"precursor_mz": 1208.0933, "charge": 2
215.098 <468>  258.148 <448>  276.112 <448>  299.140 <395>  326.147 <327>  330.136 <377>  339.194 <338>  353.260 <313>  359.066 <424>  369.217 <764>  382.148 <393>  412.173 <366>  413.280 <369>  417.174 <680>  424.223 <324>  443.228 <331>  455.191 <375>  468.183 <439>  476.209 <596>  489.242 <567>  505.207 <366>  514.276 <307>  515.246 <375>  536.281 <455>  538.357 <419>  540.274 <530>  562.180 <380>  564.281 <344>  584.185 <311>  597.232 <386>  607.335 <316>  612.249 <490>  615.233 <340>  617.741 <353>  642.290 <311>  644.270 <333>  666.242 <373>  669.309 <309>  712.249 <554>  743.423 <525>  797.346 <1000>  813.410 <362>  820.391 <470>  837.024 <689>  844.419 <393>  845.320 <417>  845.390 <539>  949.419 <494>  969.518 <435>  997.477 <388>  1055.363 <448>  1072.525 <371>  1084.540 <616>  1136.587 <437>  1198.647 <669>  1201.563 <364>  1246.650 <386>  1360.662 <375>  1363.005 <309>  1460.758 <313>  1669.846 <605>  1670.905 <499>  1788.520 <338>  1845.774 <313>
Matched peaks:
* 813.410 = y8
* 969.518 = y10 +VG
* 1084.540 = y11 +D
* 1360.662 = y13 +YL
* 330.136 = b4
* 417.174 = b5 +S
* 615.233 = b7-NH3
* 1201.563 = b12-NH3
Best hit: GANSSSQNPLVYLDVGADGQPLGR 90%
Formula: C102H163N31O37 | Mass error: -4.4 ppm | Bonds covered: 6 of 23 | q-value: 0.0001 | Source protein: Peptidyl-prolyl cis-trans isomerase F, mitochondrial (Ppif, P29117) | Protein positions: 37-60 | Species: Rattus norvegicus

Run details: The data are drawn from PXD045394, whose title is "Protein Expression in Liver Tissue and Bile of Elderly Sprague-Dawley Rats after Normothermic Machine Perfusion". Organism of origin: Rattus norvegicus. Experimental condition: strain: Sprague-Dawley; material: liver tissue. The proteins had been digested by trypsin. Source instrument: impact II.